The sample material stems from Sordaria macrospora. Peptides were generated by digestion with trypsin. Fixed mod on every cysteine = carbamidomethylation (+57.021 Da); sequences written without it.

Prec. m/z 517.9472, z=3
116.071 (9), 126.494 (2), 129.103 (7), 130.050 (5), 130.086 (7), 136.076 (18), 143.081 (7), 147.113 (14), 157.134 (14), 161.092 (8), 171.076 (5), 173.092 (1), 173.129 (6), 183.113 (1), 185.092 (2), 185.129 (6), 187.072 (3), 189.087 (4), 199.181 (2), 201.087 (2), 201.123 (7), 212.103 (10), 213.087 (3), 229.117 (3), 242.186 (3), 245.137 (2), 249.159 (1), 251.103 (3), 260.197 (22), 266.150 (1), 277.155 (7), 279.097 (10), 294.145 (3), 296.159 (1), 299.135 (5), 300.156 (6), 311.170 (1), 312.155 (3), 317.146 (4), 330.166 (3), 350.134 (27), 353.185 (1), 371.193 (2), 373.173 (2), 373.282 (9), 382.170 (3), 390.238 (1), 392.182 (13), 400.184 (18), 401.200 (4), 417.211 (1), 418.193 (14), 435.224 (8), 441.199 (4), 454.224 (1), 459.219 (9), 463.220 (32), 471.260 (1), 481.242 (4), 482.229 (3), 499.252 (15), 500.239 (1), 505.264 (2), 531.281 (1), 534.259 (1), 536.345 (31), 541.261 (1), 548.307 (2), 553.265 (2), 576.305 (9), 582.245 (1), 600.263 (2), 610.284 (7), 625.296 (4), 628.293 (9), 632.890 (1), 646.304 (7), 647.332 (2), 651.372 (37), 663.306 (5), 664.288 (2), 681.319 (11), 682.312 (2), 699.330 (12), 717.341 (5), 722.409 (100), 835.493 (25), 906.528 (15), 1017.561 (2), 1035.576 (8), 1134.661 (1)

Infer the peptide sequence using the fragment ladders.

Precursor (3+) at m/z 517.9472: neutral mass 1550.820 Da.

y ladder, read from the C-terminal end, beginning with water plus a proton (19.018):
y1 147.113: +128.095 = K
y2 260.197: +113.084 = L/I
y3 373.282: +113.085 = L/I
y4 536.345: +163.063 = Y
y5 651.372: +115.027 = D
y6 722.409: +71.037 = A
y7 835.493: +113.084 = L/I
y8 906.528: +71.035 = A
y9 1035.576: +129.048 = E
Delta (MH+ - last y): 516.25 = unidentified residues

b ions in order from the N-terminus, measured from a proton (1.007):
b2 189.087: +188.080 = a gap (could be G + M, or S + T, in either order)
b3 317.146: +128.059 = Q
b4 418.193: +101.047 = T
b6 646.304: +228.111 = a gap (could be D + L/I, or E + V, or M + P, in either order)
b7 717.341: +71.037 = A

Given the precursor mass, the b ion at 418.193 and the y ion at 1035.576 break bonds that are 99.07 apart: V

That gives (188.080 Da)QTVEALADYLLK; these steps do not settle the rest. Any L could be I.

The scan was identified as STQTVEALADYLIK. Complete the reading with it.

The gap of 188.080 is ST, calculated 188.080.
The whole peptide comes to 1550.819 Da, against 1550.820 measured.

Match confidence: very strong, 99%
Explained peaks: 129.10 = y1-H2O, 130.09 = y1-NH3, 136.08 = imm(Y), 147.11 = y1, 157.13 = int(AL-CO), 161.09 = a2, 171.08 = b2-H2O, 173.09 = int(EA-CO), 173.13 = int(TV-CO), 183.11 = int(TV-H2O), 185.13 = int(AL), 187.07 = int(AD), 189.09 = b2, 201.09 = int(EA), 201.12 = int(TV), 229.12 = int(VE), 242.19 = y2-H2O, 249.16 = int(YL-CO), 251.10 = int(DY-CO), 260.20 = y2, 277.16 = int(YL), 279.10 = int(DY), 299.14 = b3-H2O, 300.16 = int(VEA), 312.16 = int(TVE-H2O), 317.15 = b3, 330.17 = int(TVE), 350.13 = int(ADY), 371.19 = int(ALAD), 373.28 = y3, 390.24 = int(YLI), 392.18 = int(DYL), 400.18 = b4-H2O, 401.20 = int(TVEA), 418.19 = b4, 463.22 = int(LADY), 499.25 = b5-H2O, 500.24 = b5-NH3, 505.26 = int(DYLI), 536.35 = y4, 628.29 = b6-H2O, 646.30 = b6, 651.37 = y5, 699.33 = b7-H2O, 717.34 = b7, 722.41 = y6, 835.49 = y7, 906.53 = y8, 1017.56 = y9-H2O, 1035.58 = y9